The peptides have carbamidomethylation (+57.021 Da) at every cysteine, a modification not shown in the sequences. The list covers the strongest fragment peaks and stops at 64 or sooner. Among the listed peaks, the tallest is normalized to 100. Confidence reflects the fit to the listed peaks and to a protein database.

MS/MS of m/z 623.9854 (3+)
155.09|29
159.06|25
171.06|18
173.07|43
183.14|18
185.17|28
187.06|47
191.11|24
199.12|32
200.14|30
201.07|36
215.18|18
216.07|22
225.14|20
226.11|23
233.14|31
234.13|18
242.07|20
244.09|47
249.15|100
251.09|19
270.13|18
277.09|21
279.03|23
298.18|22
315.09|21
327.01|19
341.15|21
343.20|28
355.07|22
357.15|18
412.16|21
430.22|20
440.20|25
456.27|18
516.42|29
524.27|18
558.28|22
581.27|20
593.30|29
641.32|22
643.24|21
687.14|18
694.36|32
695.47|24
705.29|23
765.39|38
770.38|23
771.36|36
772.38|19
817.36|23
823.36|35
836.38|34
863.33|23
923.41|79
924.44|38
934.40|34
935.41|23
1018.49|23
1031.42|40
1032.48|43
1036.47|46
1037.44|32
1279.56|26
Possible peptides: {"IYDAQNELSAATHLTSK(+8.01)": "99%"}
Mods: a heavy SILAC label on K17 | Elemental formula: C74[13C]6H128N20[15N]2O29 | Monoisotopic mass: 1868.9360 Da | Error: -0.8 ppm | Explained intensity: 36% | Bond coverage: 13 of 16 | From protein: DCC-interacting protein 13-alpha (APPL1, Q9UKG1) | Location: 47-63 | Organism: Homo sapiens | Measured neutral mass: 1868.934 Da
Fragment ions: y1 (155.09), y2-NH3 (225.14), y2 (242.07), a2 (249.15), b2 (277.09), y3 (343.20), y4 (456.27), y5 (593.30), y6 (694.36), b6 (705.29), y7 (765.39), b7-NH3 (817.36), y8 (836.38), y9 (923.41), y9 iso1 (924.44), y10-H2O (1018.49), y10 (1036.47), y10 iso1 (1037.44), y12 (1279.56)

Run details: Sample: Homo sapiens. The peptides were measured on Orbitrap Fusion. Low-resolution MS/MS; allow 0.5 m/z on fragment masses.